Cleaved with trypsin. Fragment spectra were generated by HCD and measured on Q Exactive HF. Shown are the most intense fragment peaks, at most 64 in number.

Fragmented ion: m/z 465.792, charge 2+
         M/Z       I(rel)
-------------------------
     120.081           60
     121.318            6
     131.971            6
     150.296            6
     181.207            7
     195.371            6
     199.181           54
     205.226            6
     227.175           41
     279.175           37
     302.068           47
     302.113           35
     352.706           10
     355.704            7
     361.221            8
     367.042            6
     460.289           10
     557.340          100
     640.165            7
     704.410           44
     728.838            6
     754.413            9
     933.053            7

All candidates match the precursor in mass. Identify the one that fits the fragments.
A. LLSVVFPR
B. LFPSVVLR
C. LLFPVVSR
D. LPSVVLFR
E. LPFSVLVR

Option C, LLFPVVSR.

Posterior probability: 99%
Peak assignments:
361.221,y3+
460.289,y4+
557.340,y5+
279.175,y5++
704.410,y6+
352.706,y6++
227.175,b2+
199.181,a2+
120.081,imm F